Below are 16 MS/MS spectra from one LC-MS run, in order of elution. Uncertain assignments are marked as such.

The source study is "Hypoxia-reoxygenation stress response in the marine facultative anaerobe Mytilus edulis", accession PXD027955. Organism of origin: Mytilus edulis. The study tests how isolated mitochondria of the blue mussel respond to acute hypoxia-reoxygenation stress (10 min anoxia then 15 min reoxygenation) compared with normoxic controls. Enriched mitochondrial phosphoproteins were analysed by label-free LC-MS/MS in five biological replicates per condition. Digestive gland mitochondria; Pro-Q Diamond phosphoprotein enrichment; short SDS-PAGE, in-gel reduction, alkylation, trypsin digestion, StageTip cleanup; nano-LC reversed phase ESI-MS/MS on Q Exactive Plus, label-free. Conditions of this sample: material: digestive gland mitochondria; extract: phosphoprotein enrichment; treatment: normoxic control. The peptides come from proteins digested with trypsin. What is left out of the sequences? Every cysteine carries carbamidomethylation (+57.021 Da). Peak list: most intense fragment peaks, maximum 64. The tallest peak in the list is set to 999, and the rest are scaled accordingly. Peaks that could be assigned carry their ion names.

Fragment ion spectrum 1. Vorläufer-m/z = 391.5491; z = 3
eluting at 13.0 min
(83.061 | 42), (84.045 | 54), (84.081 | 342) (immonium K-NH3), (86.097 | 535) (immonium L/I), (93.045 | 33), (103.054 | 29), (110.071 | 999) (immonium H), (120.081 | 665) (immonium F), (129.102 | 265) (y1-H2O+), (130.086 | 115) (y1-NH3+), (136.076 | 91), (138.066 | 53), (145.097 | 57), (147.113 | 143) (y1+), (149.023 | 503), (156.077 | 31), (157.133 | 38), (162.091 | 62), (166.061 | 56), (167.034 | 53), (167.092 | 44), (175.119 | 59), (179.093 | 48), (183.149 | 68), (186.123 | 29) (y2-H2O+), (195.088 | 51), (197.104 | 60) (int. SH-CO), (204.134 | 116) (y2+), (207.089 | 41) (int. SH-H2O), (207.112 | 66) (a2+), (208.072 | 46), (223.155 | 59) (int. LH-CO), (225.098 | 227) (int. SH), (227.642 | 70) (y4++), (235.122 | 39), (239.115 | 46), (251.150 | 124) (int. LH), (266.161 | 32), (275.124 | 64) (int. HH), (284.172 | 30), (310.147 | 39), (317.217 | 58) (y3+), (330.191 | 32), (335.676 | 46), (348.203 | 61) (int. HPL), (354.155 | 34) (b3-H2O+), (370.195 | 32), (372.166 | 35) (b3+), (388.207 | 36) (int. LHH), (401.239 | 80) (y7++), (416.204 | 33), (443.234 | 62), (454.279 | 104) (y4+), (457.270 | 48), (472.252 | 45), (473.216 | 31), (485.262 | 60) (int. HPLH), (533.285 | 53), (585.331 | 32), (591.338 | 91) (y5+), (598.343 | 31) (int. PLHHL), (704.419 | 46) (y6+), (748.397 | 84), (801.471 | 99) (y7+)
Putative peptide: FSHPLHHLGK
Probability: 99%
Chemical formula: C55H81N17O12
Mass error: +0.3 ppm
Precursor neutral mass: 1171.625 Da

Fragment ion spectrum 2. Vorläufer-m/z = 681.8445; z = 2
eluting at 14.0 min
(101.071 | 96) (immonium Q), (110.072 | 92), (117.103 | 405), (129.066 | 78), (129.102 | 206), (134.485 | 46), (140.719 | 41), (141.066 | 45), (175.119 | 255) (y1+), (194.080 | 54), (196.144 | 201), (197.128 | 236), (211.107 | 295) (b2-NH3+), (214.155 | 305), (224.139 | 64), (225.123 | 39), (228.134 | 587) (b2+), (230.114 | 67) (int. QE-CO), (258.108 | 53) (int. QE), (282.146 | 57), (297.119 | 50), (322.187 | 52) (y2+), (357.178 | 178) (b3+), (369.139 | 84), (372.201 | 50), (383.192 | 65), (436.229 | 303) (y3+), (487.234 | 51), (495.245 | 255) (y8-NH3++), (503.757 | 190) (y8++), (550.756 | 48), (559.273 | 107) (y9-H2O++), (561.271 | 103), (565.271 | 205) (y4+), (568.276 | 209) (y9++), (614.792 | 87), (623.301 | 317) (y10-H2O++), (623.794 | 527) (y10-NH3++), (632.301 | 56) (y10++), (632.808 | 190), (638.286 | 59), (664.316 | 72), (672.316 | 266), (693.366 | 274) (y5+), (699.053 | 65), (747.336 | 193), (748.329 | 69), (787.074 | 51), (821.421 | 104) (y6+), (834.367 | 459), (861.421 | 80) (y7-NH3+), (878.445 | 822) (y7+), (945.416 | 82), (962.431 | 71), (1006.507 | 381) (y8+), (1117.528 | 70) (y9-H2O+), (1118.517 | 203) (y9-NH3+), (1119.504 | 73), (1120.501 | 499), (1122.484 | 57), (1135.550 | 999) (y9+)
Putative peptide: VQEQGQKENFR
Probability: 99%
Chemical formula: C57H91N19O20
Mass error: +4.2 ppm
Precursor neutral mass: 1361.674 Da

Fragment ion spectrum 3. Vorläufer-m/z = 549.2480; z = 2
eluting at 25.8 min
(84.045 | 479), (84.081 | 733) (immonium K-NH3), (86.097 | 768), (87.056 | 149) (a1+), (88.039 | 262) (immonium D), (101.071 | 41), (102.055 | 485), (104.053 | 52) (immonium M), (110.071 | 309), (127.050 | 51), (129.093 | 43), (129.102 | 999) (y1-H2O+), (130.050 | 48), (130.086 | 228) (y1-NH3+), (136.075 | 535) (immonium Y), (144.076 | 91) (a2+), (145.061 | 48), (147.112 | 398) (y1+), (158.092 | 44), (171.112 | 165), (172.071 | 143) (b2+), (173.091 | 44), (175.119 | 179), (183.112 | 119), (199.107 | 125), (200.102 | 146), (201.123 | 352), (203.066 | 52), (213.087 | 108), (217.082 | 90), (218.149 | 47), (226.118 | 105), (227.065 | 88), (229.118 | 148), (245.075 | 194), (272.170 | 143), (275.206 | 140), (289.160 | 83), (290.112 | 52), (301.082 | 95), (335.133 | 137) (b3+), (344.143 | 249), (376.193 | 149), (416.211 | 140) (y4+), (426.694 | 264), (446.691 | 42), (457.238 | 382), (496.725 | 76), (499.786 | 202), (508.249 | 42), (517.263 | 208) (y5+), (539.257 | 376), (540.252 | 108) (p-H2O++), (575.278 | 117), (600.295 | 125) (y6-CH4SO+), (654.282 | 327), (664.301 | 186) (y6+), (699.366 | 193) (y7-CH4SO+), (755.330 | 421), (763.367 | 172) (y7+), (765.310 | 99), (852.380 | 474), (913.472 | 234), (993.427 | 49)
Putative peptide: NGYVM(ox)TGPDK
Probability: 99%
Chemical formula: C46H72N12O17S
Mass error: -4.1 ppm
Precursor neutral mass: 1096.481 Da

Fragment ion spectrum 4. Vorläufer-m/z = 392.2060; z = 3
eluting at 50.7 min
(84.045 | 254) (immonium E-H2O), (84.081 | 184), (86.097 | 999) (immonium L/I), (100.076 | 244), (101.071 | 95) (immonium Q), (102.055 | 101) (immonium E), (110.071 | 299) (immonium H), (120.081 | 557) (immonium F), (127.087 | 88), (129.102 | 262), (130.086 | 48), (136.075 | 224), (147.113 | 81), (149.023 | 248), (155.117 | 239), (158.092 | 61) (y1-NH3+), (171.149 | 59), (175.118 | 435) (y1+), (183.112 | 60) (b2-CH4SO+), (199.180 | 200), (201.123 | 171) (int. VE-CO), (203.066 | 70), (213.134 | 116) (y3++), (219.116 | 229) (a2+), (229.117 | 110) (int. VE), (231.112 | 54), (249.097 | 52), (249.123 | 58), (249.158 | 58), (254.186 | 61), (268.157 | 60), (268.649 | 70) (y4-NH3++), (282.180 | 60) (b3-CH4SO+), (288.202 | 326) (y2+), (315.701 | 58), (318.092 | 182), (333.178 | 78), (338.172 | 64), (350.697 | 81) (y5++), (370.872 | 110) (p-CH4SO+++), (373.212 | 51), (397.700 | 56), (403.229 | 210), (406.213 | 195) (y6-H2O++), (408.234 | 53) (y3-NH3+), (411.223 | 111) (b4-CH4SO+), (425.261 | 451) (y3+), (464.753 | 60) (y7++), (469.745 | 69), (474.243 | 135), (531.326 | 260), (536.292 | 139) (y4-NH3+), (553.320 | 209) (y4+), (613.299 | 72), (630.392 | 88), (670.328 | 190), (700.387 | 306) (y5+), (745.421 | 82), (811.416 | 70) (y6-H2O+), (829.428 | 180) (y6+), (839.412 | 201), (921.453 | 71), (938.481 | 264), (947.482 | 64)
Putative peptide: M(ox)VVEFQHLR
Probability: 99%
Chemical formula: C52H83N15O14S
Mass error: -0.2 ppm
Precursor neutral mass: 1173.596 Da

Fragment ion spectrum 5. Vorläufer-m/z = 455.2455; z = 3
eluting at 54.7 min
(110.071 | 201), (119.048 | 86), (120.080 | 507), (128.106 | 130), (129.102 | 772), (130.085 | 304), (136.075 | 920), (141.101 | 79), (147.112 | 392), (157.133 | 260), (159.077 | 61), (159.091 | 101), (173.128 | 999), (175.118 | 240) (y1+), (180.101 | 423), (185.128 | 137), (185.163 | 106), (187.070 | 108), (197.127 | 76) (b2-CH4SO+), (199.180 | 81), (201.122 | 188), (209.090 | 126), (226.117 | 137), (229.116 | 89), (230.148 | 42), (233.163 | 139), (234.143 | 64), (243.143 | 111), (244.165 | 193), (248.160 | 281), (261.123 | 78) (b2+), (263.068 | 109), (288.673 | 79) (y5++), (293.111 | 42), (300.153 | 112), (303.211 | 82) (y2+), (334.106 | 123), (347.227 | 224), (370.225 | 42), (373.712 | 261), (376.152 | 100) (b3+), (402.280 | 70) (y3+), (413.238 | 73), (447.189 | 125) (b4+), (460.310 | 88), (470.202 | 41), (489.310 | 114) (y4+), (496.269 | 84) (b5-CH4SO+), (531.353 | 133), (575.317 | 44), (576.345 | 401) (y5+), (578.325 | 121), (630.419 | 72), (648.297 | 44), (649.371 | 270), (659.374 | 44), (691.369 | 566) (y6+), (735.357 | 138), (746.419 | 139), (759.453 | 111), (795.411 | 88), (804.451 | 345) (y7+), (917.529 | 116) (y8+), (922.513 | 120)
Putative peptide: LM(ox)DALIDSSVKR
Probability: 99%
Chemical formula: C57H102N16O20S
Mass error: -2.2 ppm
Precursor neutral mass: 1362.715 Da

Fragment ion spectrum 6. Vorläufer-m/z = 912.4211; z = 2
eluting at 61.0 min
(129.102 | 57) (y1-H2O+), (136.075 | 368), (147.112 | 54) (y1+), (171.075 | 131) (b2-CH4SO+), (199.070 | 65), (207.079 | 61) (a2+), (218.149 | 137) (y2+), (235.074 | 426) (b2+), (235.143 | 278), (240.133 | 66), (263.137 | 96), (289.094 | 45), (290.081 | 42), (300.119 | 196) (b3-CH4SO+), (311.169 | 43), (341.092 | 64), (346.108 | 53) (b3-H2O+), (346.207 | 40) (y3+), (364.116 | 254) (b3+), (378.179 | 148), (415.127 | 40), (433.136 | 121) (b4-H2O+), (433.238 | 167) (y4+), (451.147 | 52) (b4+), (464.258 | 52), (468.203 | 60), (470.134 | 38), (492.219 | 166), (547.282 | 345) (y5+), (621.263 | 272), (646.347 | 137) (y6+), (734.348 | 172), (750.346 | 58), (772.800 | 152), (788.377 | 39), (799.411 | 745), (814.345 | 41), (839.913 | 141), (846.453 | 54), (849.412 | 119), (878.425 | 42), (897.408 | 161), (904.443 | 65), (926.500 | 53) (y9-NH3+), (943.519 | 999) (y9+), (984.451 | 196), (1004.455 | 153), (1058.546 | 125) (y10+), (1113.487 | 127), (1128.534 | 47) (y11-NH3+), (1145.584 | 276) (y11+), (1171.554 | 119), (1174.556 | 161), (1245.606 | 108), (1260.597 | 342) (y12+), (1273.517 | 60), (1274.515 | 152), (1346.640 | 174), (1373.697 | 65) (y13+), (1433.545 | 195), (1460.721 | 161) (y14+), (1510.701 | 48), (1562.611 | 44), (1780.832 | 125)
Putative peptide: M(ox)SESLDSDPSLVNSQAK
Probability: 99%
Chemical formula: C73H122N20O32S
Mass error: +1.2 ppm
Precursor neutral mass: 1822.828 Da

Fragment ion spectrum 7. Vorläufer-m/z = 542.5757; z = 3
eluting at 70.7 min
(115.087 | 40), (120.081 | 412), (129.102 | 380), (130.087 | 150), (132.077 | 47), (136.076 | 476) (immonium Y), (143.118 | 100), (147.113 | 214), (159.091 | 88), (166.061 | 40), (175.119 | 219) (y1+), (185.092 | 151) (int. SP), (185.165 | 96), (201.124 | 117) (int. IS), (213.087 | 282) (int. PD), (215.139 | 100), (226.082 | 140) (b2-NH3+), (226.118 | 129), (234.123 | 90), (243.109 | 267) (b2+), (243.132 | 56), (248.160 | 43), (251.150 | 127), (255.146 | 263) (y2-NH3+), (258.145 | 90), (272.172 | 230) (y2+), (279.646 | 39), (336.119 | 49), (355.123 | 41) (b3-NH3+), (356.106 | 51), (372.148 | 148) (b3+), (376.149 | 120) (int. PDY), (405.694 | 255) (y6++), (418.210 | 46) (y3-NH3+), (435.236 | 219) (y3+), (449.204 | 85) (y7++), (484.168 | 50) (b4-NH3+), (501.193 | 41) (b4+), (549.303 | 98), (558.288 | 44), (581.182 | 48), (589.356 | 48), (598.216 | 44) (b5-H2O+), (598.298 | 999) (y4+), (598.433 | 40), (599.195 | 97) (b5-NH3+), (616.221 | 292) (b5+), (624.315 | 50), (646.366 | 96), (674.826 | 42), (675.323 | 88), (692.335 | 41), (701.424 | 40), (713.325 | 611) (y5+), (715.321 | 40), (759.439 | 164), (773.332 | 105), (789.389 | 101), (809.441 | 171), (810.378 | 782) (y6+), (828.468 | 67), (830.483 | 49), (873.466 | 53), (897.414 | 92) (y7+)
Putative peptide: NQEEDISPDYYPR
Probability: 99%
Chemical formula: C70H100N18O27
Mass error: +2.9 ppm
Precursor neutral mass: 1624.705 Da

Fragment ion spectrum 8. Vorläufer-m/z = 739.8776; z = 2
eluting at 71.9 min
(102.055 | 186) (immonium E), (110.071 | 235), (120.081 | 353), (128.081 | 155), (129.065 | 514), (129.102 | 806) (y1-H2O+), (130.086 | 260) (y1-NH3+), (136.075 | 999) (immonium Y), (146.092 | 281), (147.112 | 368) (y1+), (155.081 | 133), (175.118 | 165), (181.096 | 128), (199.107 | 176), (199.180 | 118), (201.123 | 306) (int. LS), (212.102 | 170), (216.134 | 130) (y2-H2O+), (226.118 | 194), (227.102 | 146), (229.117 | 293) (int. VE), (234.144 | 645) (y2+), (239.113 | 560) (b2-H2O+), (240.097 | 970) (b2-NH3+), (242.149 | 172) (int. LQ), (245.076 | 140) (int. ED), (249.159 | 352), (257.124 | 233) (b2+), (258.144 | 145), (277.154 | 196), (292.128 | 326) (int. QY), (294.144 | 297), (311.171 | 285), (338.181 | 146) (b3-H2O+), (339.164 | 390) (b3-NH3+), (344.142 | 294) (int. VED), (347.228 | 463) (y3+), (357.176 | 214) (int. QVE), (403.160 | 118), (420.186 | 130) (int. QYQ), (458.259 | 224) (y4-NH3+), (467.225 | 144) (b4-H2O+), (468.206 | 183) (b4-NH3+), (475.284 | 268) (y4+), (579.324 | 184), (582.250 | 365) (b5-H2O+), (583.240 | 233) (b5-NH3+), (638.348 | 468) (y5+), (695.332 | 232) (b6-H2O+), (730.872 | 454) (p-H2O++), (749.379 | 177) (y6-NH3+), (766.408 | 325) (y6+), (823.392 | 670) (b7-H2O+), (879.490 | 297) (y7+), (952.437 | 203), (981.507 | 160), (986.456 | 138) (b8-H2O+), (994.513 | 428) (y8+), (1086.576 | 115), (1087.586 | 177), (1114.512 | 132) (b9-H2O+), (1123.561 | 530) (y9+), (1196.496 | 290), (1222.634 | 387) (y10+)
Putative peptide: QQVEDLQYQLSK
Probability: 99%
Chemical formula: C64H103N17O23
Mass error: -0.4 ppm
Precursor neutral mass: 1477.741 Da

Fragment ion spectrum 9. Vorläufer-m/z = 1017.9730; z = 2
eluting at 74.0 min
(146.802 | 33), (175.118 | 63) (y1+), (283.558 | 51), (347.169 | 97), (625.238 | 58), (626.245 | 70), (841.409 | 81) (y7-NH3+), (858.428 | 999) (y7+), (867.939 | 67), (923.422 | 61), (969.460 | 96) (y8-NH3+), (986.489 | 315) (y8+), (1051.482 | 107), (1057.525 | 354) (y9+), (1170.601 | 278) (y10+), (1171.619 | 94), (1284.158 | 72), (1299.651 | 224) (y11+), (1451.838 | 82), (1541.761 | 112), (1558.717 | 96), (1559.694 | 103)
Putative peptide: SAAGGDNYELAQPIEEQSR
Probability: 90%
Chemical formula: C84H131N25O34
Mass error: +1.2 ppm
Precursor neutral mass: 2033.931 Da

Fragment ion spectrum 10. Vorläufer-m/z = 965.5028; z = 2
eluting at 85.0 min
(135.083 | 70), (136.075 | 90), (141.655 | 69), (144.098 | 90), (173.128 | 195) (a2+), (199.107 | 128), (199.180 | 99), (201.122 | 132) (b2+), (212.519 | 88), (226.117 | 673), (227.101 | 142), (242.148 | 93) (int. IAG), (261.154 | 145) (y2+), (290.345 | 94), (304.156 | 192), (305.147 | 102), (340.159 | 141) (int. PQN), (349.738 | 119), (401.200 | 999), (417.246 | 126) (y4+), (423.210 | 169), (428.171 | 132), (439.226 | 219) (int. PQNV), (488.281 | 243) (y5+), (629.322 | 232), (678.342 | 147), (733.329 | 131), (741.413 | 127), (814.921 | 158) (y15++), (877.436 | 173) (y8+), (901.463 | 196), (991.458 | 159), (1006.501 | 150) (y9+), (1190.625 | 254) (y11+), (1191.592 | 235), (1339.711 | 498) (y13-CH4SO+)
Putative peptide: TVTPQNVALEM(ox)EIAGVNK
Probability: 90%
Chemical formula: C82H140N22O29S
Mass error: +1.7 ppm
Precursor neutral mass: 1928.991 Da

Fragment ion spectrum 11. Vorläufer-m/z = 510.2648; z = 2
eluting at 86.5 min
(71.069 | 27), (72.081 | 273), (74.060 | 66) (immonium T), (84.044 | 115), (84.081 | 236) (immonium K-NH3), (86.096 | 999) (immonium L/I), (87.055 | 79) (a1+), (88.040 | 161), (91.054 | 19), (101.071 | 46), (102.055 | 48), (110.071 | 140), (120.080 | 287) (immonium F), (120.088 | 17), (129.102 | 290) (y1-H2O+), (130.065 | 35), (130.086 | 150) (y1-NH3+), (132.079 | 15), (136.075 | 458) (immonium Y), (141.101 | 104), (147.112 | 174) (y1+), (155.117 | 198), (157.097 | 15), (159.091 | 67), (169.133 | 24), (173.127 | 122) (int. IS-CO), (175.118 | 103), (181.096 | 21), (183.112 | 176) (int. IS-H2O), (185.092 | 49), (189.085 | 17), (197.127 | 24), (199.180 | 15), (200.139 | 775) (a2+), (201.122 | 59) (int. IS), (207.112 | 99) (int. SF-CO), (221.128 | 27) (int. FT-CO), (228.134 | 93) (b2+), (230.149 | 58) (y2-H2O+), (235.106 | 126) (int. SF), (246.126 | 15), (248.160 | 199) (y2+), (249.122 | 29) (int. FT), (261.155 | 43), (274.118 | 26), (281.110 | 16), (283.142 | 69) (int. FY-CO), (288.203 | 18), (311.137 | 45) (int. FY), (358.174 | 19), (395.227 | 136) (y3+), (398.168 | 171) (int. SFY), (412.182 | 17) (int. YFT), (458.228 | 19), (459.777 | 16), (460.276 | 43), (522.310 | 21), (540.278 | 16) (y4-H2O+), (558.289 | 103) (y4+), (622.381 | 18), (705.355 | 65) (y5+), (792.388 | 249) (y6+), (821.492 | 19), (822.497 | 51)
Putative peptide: NISFYFTK
Probability: 99%
Chemical formula: C50H70N10O13
Mass error: +2.6 ppm
Precursor neutral mass: 1018.515 Da

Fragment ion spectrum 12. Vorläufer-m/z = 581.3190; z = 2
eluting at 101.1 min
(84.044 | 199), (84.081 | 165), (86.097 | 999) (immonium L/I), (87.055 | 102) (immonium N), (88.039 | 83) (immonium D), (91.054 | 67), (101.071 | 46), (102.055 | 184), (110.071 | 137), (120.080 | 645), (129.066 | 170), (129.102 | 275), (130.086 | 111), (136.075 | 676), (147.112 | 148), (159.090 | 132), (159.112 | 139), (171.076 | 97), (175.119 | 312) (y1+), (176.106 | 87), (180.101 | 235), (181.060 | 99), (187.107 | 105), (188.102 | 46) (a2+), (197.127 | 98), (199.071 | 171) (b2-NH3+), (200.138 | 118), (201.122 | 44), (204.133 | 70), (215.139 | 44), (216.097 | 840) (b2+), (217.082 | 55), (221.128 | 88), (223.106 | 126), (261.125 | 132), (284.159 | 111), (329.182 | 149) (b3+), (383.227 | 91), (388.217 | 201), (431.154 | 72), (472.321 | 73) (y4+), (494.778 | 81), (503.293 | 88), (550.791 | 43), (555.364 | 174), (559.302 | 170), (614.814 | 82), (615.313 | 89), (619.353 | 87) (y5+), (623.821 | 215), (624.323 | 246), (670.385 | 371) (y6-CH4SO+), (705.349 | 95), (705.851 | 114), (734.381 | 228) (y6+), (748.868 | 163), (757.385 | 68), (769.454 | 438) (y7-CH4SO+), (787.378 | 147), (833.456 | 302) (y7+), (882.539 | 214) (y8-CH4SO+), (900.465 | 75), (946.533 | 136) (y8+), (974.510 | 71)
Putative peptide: TNIVDM(ox)LIAR
Probability: 99%
Chemical formula: C49H88N14O16S
Mass error: +0.9 ppm
Precursor neutral mass: 1160.623 Da

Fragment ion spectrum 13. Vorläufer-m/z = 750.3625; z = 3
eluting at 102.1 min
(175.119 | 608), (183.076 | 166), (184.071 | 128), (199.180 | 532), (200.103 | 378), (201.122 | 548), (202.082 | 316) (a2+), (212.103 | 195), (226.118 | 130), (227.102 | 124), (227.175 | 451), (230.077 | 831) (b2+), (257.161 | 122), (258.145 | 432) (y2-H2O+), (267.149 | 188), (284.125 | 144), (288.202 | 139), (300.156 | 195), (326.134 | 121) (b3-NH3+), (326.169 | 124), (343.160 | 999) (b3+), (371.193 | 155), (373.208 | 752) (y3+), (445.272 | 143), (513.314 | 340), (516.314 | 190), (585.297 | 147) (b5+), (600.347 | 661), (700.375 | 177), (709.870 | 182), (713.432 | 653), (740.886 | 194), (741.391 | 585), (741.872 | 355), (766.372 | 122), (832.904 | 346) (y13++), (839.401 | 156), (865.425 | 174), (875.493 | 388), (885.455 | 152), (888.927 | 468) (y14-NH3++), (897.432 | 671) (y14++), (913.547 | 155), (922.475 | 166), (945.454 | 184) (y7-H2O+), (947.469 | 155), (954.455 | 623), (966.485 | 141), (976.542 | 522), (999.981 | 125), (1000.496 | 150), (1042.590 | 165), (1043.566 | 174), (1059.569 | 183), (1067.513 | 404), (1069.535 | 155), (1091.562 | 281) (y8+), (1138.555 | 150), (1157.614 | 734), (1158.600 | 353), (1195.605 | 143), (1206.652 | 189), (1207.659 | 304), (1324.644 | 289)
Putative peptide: NDLIETMNNLKEWM(ox)KPEK
Probability: 60%
Other candidates: NDLIETM(ox)NNLKEWMKPEK 30%
Precursor neutral mass: 2248.066 Da

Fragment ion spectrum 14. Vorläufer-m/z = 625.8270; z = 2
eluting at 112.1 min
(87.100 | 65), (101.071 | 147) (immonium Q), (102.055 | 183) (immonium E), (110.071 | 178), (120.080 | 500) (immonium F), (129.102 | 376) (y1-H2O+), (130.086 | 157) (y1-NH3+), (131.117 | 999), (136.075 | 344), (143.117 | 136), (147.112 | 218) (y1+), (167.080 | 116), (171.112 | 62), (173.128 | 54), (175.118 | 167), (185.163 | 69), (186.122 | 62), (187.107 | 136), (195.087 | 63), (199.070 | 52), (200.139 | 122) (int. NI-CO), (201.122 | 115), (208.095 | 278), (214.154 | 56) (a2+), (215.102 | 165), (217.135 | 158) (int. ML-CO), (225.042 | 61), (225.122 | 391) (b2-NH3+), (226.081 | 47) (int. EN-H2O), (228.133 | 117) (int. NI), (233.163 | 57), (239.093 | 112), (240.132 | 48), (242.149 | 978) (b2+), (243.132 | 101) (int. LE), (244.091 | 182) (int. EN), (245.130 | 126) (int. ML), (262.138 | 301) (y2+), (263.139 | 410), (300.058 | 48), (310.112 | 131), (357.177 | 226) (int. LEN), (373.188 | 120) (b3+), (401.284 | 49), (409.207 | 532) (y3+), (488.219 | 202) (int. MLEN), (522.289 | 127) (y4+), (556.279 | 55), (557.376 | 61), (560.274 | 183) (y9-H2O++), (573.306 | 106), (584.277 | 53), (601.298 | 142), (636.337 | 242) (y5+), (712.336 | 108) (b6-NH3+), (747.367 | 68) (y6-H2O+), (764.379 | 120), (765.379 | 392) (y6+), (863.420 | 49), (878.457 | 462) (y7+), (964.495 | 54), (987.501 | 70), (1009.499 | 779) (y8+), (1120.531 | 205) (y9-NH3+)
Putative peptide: LQMLENIFDK
Probability: 99%
Chemical formula: C56H91N13O17S
Mass error: +1.4 ppm
Precursor neutral mass: 1249.639 Da

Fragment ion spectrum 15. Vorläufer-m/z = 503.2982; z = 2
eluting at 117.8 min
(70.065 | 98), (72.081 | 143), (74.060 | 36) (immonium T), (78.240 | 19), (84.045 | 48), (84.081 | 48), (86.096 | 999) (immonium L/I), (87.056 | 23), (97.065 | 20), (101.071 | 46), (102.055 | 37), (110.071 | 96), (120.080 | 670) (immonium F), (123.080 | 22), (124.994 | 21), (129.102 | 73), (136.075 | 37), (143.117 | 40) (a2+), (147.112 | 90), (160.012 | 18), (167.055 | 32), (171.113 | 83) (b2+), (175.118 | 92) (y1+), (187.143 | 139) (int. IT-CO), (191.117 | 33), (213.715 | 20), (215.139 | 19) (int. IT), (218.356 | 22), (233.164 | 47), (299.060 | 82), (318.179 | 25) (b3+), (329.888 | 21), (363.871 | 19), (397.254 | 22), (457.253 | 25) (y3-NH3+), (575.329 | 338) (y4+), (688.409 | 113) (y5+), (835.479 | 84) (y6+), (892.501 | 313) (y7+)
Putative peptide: IGFITWLR
Probability: 99%
Chemical formula: C50H76N12O10
Mass error: +1.1 ppm
Precursor neutral mass: 1004.582 Da

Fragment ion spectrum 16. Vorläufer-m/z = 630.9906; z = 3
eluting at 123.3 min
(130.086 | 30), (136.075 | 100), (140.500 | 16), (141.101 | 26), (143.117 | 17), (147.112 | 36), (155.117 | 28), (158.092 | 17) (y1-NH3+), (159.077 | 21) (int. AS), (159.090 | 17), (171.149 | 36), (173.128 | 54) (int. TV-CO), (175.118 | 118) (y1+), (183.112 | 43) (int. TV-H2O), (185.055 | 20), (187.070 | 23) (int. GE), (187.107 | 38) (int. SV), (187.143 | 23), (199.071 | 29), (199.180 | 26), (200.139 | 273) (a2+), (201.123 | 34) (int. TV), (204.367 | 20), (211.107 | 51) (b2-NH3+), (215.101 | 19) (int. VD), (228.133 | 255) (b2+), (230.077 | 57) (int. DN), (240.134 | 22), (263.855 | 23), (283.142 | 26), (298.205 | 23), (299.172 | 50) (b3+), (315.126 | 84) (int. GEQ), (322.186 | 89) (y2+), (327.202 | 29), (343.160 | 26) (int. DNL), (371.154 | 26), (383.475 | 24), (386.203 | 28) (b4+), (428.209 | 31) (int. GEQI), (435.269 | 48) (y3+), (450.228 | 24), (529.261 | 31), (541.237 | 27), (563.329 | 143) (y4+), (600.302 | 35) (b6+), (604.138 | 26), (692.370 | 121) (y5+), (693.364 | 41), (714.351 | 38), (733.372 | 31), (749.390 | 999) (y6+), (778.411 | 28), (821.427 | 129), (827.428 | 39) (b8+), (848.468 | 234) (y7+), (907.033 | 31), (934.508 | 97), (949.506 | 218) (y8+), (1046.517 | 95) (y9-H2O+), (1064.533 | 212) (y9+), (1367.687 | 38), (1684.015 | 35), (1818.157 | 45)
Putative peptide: NLASVDNLDTVGEQIFR
Probability: 99%
Chemical formula: C81H131N23O29
Mass error: +0.9 ppm
Precursor neutral mass: 1889.950 Da